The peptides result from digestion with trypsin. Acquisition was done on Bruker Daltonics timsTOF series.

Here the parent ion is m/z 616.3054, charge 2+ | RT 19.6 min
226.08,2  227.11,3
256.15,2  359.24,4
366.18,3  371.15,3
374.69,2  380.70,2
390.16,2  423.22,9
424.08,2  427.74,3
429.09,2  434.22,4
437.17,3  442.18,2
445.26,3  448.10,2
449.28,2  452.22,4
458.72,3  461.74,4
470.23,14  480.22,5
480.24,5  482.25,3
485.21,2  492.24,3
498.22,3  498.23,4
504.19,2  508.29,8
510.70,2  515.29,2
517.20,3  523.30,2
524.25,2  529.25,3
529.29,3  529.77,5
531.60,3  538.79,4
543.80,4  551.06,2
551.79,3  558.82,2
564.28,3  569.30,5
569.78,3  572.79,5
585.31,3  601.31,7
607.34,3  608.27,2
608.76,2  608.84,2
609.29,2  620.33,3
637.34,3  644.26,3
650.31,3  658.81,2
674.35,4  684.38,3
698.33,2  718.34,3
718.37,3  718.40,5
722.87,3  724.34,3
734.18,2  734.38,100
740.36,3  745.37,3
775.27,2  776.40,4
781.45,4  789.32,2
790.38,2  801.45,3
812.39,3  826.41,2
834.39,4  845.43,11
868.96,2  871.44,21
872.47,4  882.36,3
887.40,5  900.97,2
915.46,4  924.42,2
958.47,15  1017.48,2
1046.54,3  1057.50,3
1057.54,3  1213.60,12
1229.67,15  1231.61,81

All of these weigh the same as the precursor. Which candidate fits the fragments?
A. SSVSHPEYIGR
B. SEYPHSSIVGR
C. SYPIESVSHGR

Answer: A
The number of matched b and y ions is 12 for A, 3 for B and 4 for C.

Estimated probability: 0.99
Fragment matches: 470.23 (a5+), 480.22 (b5-H2O+), 498.23 (b5+), 508.29 (y4+), 529.25 (b10++), 564.28 (y10-NH3++), 572.79 (y10++), 637.34 (y5+), 724.34 (b7+), 734.38 (y6+), 871.44 (y7+), 887.40 (b8+), 958.47 (y8+), 1057.50 (b10+), 1057.54 (y9+), 1231.61 (p+)